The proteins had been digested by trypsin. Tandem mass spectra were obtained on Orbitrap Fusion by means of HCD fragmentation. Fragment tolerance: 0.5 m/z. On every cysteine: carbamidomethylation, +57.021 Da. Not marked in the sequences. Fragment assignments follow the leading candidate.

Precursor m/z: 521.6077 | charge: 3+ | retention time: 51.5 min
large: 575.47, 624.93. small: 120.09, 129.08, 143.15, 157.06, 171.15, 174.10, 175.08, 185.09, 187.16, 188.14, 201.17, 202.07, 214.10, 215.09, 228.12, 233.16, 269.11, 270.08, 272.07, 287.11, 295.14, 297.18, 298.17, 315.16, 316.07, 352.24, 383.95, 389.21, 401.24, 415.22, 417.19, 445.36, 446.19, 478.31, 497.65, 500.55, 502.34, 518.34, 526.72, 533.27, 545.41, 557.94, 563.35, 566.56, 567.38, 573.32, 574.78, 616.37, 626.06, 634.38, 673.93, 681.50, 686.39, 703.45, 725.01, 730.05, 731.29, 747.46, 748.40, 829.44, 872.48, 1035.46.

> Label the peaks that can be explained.
y7^2 (445.36), y8^2 (526.72), y10^2 (624.93), y11^2 (681.50), y12^2 (725.01), b2 (202.07), b3 (315.16), y1-18 (157.06), b2-17 (185.09), a2 (174.10), y4 or y9^2 (575.47), immonium F (120.09)

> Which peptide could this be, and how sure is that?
{"NSLVPYGEQRFPR": "almost certain"}